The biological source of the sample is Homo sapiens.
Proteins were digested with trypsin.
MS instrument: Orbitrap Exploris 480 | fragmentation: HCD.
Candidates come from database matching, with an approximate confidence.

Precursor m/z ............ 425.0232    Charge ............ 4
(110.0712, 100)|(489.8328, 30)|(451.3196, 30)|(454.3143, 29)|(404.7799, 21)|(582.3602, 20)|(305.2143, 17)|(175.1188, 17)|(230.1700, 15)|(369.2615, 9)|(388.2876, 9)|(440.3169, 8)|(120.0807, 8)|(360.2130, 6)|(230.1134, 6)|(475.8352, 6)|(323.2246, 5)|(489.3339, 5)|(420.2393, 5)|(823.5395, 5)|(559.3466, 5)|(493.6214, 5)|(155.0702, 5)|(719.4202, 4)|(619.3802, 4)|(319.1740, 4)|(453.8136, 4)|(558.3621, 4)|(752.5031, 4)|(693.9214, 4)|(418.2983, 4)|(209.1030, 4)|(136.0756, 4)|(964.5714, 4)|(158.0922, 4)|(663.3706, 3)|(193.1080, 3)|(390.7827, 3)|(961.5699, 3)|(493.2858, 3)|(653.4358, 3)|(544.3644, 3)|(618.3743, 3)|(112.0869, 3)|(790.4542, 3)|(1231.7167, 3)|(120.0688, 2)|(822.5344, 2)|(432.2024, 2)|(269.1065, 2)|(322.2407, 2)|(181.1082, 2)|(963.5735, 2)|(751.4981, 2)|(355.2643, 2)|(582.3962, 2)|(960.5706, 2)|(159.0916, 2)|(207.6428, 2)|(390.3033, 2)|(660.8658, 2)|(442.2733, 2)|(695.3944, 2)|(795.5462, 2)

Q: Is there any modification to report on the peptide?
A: Yes, the peptide has a TMTpro tag on the N-terminus, a TMTpro tag on K1 and a TMTpro tag on K7.

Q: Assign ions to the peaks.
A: 451.3196 [y1 +K(+304.21)]; 582.3602 [y2 +M]; 719.4202 [y3 +H]; 360.2130 [y3++]; 790.4542 [y4 +A]; 369.2615 [b1++ +(+304.21)-K(+304.21)]; 404.7799 [b2++ +A]; 454.3143 [b3++ +V]; 489.8328 [b4++ +A]; 558.3621 [b5++ +H]; 181.1082 [int(AH-CO)]; 209.1030 [int(AH)]; 269.1065 [int(HM)]; 110.0712 [immonium H]; 305.2143 [whole tag]

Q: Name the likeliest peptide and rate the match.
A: (+304.21)-K(+304.21)AVAHMK(+304.21)
Match confidence: 99%

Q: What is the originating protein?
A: Matrilin-2 (MATN2, O00339), residues 720 to 726.